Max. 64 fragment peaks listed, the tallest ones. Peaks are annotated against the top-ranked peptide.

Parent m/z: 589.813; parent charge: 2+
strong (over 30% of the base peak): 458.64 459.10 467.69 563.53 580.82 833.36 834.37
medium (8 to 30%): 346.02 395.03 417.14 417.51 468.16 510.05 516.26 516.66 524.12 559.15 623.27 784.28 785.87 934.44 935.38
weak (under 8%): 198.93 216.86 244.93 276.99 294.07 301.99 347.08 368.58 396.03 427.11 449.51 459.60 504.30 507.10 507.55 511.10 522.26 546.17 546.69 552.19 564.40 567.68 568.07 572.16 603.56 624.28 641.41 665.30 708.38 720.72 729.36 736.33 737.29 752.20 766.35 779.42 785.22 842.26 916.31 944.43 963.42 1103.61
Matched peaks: 395.03: y3 +GYR | 510.05: y4 +D | 623.27: y5 +L | 736.33: y6 +L | 368.58: y6^2 | 833.36: y7 +P | 417.14: y7^2 | 934.44: y8 +T | 467.69: y8^2 | 516.26: y9^2 +P | 244.93: b2 +FP | 346.02: b3 +T | 784.28: b7 | 916.31: y8-H2O | 458.64: y8-H2O^2 | 766.35: b7-H2O | 580.82: prec-H2O^2 | 396.03: y3+i | 511.10: y4+i | 624.28: y5+i | 785.22: b7+i | 834.37: y7+i | 935.38: y8+i
Best match: FPTPLLDGYR
Chance of being right: 99%
Other possibilities: none
Chemical formula: C56H83N13O15
Neutral mass: 1177.611 Da
Residues the ladder does not order: G8-R10

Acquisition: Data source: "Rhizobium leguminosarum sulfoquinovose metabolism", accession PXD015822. This sample is of Rhizobium cf. leguminosarum origin. Sample details: material: whole cell lysate; treatment: sulfoquinovose. The peptides result from digestion with trypsin. The spectra come from LTQ Orbitrap Elite, and fragmentation was by CID. The fragment scans are low resolution (about ±0.5 m/z).